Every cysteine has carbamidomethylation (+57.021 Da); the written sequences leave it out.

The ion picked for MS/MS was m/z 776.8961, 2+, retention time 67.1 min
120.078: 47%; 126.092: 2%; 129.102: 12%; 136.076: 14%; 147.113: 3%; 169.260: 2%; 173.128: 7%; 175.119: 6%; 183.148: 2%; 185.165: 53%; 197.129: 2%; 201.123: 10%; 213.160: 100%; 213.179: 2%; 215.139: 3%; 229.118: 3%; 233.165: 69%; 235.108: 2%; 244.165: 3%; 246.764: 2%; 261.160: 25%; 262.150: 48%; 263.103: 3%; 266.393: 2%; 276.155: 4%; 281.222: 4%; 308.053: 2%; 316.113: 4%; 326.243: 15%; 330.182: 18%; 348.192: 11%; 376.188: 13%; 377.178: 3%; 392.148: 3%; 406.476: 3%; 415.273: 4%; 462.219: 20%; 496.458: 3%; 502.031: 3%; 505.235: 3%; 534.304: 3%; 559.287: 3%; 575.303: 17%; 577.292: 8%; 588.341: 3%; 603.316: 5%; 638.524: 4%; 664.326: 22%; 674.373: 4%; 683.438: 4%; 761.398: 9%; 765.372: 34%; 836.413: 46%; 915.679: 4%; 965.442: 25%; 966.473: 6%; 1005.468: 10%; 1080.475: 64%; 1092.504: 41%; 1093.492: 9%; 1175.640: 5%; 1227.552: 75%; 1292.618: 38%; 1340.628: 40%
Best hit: IVIFDEATSSLDSR, confident, 99%
Theoretical neutral mass: 1551.7781 Da
Precursor error: -0.3 ppm
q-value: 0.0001
Protein match: Multidrug resistance protein 2 (PF3D7_1447900, Q8IKZ6)
Organism: Plasmodium falciparum
Precursor neutral mass: 1551.778 Da
Annotated peaks: 175.12 is y1 +R, 262.15 is y2 +S, 377.18 is y3 +D, 577.29 is y5 +SL, 664.33 is y6 +S, 765.37 is y7 +T, 836.41 is y8 +A, 965.44 is y9 +E, 1080.48 is y10 +D, 1227.55 is y11 +F, 1340.63 is y12 +I, 213.16 is b2 +IV, 326.24 is b3 +I, 588.34 is b5 +FD, 559.29 is y5-H2O, 185.17 is a2, 173.13 is int(SL-CO), 201.12 is int(SL), 229.12 is int(LD), 233.17 is int(IF-CO), 235.11 is int(FD-CO), 261.16 is int(IF), 263.10 is int(FD), 316.11 is int(DEA), 376.19 is int(IFD), 392.15 is int(FDE)

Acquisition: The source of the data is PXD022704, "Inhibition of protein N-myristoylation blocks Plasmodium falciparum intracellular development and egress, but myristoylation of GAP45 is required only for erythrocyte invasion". Species: Plasmodium falciparum 3D7. The sample: strain: 3D7; material: schizont-stage parasites (saponin-lysed infected erythrocytes); treatment: vehicle (DMSO); time: 11 hours labelling, 34 to 45 hours post-invasion; medium: RPMI 1640 with Albumax II; extract: YnMyr-labelled proteins, neutravidin enriched. The proteins had been digested by trypsin. Instrument of acquisition: Q Exactive.